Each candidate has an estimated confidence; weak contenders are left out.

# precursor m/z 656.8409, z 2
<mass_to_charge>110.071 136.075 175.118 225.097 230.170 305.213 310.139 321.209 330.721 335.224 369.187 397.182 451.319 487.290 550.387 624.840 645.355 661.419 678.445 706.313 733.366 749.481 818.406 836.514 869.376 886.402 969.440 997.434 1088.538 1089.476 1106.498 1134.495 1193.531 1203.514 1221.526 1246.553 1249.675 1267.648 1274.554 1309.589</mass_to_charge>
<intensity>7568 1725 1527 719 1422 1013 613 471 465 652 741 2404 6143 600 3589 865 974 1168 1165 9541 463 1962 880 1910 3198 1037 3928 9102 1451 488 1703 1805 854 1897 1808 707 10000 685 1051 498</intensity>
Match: [TMTpro]-TM[Oxidation]DEVIER
P(correct): 90%
Also possible: nothing close
Monoisotopic mass: 1311.6665 Da
Mass error: +0.6 ppm
Explained intensity: 5%
Bond coverage: 2 of 7
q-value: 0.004
From protein: Retinal dehydrogenase 2 (Aldh1a2, Q62148)
Protein positions: 430-437
Protein's organism: Mus musculus
Order not shown by the fragments: T1-D3, E4-E7
Annotation: 175.118 -> y1 | 305.213 -> intact tag | 624.840 -> p-CH4SO^2 | 645.355 -> y5 | 733.366 -> b4-CH4SO

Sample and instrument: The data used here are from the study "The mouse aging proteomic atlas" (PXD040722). Source species: Mus musculus. Sample conditions: strain: C57BL/6J; genotype: wild type; mixed in run: ages 6, 15, 24 and 30 months. Digestion enzyme: trypsin. Data were collected on Orbitrap Fusion Lumos.